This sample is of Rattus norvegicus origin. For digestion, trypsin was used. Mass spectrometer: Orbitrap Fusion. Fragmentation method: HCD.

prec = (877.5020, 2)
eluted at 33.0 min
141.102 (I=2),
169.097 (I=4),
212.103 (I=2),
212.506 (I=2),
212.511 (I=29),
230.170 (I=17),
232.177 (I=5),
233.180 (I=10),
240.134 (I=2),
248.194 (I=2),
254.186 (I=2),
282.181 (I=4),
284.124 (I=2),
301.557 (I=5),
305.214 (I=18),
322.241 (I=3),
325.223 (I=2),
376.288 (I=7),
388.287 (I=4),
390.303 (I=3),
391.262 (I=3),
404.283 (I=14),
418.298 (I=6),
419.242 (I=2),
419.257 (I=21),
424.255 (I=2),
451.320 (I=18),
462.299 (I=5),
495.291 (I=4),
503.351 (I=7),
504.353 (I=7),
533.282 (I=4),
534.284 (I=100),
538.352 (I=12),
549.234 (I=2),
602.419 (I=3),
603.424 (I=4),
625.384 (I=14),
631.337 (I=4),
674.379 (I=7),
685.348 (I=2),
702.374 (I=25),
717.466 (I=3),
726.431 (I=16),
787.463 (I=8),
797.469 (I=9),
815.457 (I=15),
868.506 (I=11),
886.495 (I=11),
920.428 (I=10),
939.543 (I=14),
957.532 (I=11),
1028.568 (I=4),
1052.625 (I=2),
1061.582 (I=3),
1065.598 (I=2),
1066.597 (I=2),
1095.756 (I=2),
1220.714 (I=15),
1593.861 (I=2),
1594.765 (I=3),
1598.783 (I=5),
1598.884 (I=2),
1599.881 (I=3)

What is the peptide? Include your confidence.
[TMTpro]-NDPAIAAATSSK[TMTpro]
Assignment confidence: 99%
Other possibilities: n/a

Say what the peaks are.
141.102 -> internal PA-CO; 169.097 -> internal PA; 282.181 -> internal PAI; 284.124 -> internal DPA; 305.214 -> intact tag; 391.262 -> a1; 419.257 -> b1; 424.255 -> internal PAIAA; 451.320 -> y1; 495.291 -> internal PAIAAA; 534.284 -> b2; 538.352 -> y2; 625.384 -> y3; 631.337 -> b3; 674.379 -> a4; 685.348 -> b4-NH3; 702.374 -> b4; 726.431 -> y4; 787.463 -> a5; 797.469 -> y5; 815.457 -> b5; 868.506 -> y6; 886.495 -> b6; 939.543 -> y7; 957.532 -> b7; 1028.568 -> b8; 1052.625 -> y8; 1220.714 -> y10

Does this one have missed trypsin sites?
Missed sites: 0.

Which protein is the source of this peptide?
Zinc finger protein 532 (Zfp532, A0A0G2JZQ5), residues 302 to 313.

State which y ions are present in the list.
y1, y2, y3, y4, y5, y6, y7, y8 and y10.

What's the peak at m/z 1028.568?
The annotation at m/z 1028.568 is b8, which stands for the first 8 residues (NDPAIAAA), charge 1+.